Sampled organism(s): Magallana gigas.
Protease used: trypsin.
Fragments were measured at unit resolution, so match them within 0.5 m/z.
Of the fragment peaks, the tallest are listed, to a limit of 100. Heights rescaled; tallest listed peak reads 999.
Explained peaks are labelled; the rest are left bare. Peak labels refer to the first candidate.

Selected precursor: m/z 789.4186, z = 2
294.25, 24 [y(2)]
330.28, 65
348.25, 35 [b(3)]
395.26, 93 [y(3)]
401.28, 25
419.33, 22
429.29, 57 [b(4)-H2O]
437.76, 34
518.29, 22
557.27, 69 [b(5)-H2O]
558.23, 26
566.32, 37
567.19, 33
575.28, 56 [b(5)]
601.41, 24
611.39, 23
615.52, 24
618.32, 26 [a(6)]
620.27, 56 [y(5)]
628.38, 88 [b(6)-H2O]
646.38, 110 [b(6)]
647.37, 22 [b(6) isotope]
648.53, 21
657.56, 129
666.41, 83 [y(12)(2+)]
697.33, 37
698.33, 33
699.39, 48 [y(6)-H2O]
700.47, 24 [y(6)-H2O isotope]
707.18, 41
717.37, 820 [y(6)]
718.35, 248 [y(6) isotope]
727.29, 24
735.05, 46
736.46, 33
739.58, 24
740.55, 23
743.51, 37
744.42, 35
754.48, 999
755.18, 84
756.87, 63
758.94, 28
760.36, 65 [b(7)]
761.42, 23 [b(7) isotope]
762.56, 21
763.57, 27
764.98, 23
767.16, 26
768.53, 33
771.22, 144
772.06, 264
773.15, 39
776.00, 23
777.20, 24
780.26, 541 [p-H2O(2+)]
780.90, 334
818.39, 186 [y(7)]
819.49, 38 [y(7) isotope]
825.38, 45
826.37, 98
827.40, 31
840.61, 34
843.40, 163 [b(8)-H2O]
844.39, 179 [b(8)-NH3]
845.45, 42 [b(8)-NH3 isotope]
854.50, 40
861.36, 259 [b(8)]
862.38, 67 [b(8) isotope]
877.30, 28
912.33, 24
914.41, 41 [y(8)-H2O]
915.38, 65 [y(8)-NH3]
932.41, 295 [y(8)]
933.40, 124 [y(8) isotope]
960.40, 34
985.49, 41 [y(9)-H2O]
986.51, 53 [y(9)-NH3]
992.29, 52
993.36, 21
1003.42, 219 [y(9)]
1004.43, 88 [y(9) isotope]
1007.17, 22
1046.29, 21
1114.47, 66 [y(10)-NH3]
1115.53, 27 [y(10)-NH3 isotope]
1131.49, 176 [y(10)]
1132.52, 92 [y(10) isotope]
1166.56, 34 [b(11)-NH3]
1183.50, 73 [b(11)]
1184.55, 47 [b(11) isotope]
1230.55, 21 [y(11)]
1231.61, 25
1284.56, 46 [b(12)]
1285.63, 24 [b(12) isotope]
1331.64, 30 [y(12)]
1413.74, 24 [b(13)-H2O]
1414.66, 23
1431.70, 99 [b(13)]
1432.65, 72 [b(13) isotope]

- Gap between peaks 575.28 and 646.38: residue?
  The gap amounts to 71.10; the matching residue is alanine (A) at residue mass 71.04.

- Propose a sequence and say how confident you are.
  VFTVQANTPPQTFK (0.99)

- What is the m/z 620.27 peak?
  Ion: y(5). m/z: 620.27. Corresponds to the last 5 residues (PQTFK), charge 1+.

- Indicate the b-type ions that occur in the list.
  b3, b5, b6, b7, b8, b11, b12 and b13.

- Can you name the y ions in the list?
  y2, y3, y5, y6, y7, y8, y9, y10, y11 and y12.